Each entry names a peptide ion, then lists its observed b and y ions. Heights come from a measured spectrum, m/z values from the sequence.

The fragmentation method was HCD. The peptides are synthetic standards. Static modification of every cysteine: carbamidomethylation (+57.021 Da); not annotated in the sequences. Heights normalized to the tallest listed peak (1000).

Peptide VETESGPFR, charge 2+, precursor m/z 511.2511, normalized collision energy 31
175.119 [160] y1
229.118 [420] b2
330.166 [60] b3
397.196 [30] y7²⁺
419.240 [70] y3
476.262 [190] y4
563.294 [440] y5
692.336 [230] y6
793.384 [1000] y7
922.427 [180] y8

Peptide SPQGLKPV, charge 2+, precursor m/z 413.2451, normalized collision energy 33
118.086 [20] y1
185.092 [300] b2
215.139 [1000] y2
313.151 [70] b3
321.203 [20] y6²⁺
343.234 [210] y3
354.706 [20] b7²⁺
369.729 [630] y7²⁺
370.172 [120] b4
483.256 [70] b5
513.340 [230] y5
611.351 [30] b6
641.398 [130] y6
738.451 [20] y7

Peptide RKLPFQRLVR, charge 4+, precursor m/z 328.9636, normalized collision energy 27
143.105 [10] b2²⁺
175.119 [70] y1
199.647 [90] b3²⁺
248.174 [20] b4²⁺
274.187 [10] y2
285.203 [220] b2
305.856 [210] y7³⁺
336.219 [120] y5²⁺
387.271 [20] y3
398.287 [80] b3
409.753 [470] y6²⁺
458.280 [1000] y7²⁺
514.822 [20] y8²⁺

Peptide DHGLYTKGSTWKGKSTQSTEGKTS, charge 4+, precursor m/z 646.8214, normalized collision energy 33
106.050 [102] y1
207.098 [322] y2
253.093 [1000] b2
310.115 [220] b3
335.193 [34] y3
392.214 [119] y4
423.199 [220] b4
436.717 [34] b8²⁺
480.233 [34] b9²⁺
520.604 [34] b14³⁺
521.257 [68] y5
571.620 [34] y16³⁺
583.297 [51] b16³⁺
586.262 [85] b5
590.627 [51] y17³⁺
605.799 [102] y12²⁺
622.304 [102] y6
625.983 [85] b17³⁺
633.325 [51] y18³⁺
654.994 [51] b18³⁺
669.847 [102] y13²⁺
687.310 [102] b6
687.844 [51] b12²⁺
716.354 [34] b13²⁺
721.362 [85] y20³⁺
731.691 [68] b20³⁺
750.698 [102] b21³⁺
759.057 [51] y21³⁺
762.886 [51] y14²⁺
778.064 [339] y22³⁺
780.402 [51] b14²⁺
793.396 [169] b22³⁺
813.410 [68] y15²⁺
815.405 [51] b7
885.437 [136] y17²⁺
949.484 [51] y18²⁺
1025.475 [51] y10

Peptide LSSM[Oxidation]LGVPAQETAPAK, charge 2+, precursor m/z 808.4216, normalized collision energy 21
315.203 [107] y3
386.240 [24] y4
435.191 [71] b4
487.287 [12] y5
548.275 [95] b5
605.296 [36] b6
616.330 [12] y6
664.848 [24] y13²⁺
704.365 [345] b7
708.364 [71] y14²⁺
744.389 [24] y7
751.880 [24] y15²⁺
912.479 [1000] y9
1011.547 [60] y10
1068.568 [226] y11
1181.652 [60] y12
1301.641 [36] b13

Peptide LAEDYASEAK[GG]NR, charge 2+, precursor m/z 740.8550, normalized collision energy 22
175.119 [40] y1
185.128 [210] b2
289.162 [160] y2
314.171 [120] b3
429.198 [210] b4
526.760 [50] y8²⁺
531.300 [210] y3
584.273 [80] y9²⁺
592.261 [220] b5
602.337 [370] y4
648.794 [580] y10²⁺
663.298 [300] b6
684.313 [250] y11²⁺
731.379 [360] y5
750.330 [60] b7
818.411 [1000] y6
879.373 [100] b8
889.449 [800] y7
950.410 [90] b9
1052.512 [260] y8
1167.539 [300] y9
1192.548 [110] b10
1296.582 [130] y10

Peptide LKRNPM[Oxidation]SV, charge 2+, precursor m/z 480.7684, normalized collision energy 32
118.086 [250] y1
205.118 [792] y2
242.186 [83] b2
305.195 [83] b5²⁺
352.154 [83] y3
378.713 [333] b6²⁺
398.287 [250] b3
422.229 [583] b7²⁺
424.226 [667] y7²⁺
449.206 [292] y4
512.330 [958] b4
563.249 [83] y5
609.383 [125] b5
719.350 [1000] y6
756.419 [417] b6
847.445 [375] y7

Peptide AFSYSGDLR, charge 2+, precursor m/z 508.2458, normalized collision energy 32
175.119 [70] y1
219.113 [280] b2
288.203 [590] y2
306.145 [70] b3
403.230 [10] y3
460.251 [80] y4
547.283 [400] y5
710.347 [270] y6
797.379 [1000] y7
944.447 [20] y8

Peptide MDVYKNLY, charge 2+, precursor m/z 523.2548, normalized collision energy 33
182.081 [870] y1
247.075 [1000] b2
295.165 [120] y2
346.143 [200] b3
409.208 [80] y3
509.206 [50] b4
537.303 [340] y4
700.366 [450] y5
751.344 [460] b6
799.435 [170] y6
864.428 [290] b7
914.462 [190] y7

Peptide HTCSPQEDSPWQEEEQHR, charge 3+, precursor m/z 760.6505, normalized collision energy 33
175.119 [300] y1
239.114 [270] b2
312.178 [200] y2
356.148 [120] b6²⁺
399.145 [40] b3
420.669 [120] b7²⁺
440.236 [230] y3
486.177 [560] b4
521.698 [150] b9²⁺
569.279 [310] y4
571.255 [60] y8²⁺
619.781 [680] y9²⁺
663.297 [330] y10²⁺
698.322 [450] y5
711.288 [340] b6
827.364 [880] y6
840.331 [190] b7
897.888 [160] y14²⁺
955.423 [1000] y7
1042.389 [710] b9
1071.943 [40] y17²⁺
1141.502 [360] y8
1238.555 [410] y9
1325.587 [150] y10

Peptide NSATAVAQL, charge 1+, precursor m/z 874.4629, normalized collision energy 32
202.082 [412] b2
260.160 [294] y2
273.119 [490] b3
331.198 [216] y3
374.167 [412] b4
445.204 [1000] b5
544.273 [647] b6
615.310 [255] b7

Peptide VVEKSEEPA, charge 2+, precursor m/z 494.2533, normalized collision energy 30
187.108 [1000] y2
199.144 [250] b2
316.150 [10] y3
328.187 [40] b3
401.203 [20] b7²⁺
444.719 [10] y8²⁺
449.729 [10] b8²⁺
456.282 [20] b4
543.314 [20] b5
660.320 [70] y6
672.356 [50] b6
789.362 [430] y7
801.399 [380] b7
888.431 [120] y8

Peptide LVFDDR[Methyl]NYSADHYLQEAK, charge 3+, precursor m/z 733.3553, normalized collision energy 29
147.113 [90] y1
213.160 [180] b2
218.150 [230] y2
444.732 [150] y7²⁺
475.255 [60] b4
502.246 [30] y8²⁺
519.256 [20] b8²⁺
537.764 [20] y9²⁺
588.335 [90] y5
724.334 [210] b12²⁺
751.398 [180] y6
804.892 [90] y13²⁺
805.865 [150] b13²⁺
862.405 [350] y14²⁺
888.457 [90] y7
919.919 [130] y15²⁺
926.437 [130] b15²⁺
990.958 [400] b16²⁺
993.453 [1000] y16²⁺
1003.484 [30] y8
1026.477 [160] b17²⁺
1042.987 [210] y17²⁺
1074.521 [30] y9
1161.553 [30] y10
1195.574 [30] b10
1310.601 [180] b11

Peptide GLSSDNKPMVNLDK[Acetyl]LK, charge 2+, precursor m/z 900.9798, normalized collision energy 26
147.113 [30] y1
171.113 [20] b2
258.145 [20] b3
260.197 [70] y2
430.302 [140] y3
460.204 [70] b5
545.329 [60] y4
574.247 [20] b6
614.360 [30] y10²⁺
671.382 [140] y11²⁺
702.342 [160] b7
728.895 [60] y12²⁺
772.411 [140] y13²⁺
815.927 [160] y14²⁺
871.525 [30] y7
872.469 [30] y15²⁺
1029.503 [30] b10
1099.618 [1000] y9
1227.713 [70] y10
1256.630 [20] b12
1341.756 [30] y11
1371.657 [100] b13
1541.763 [40] b14
1654.847 [30] b15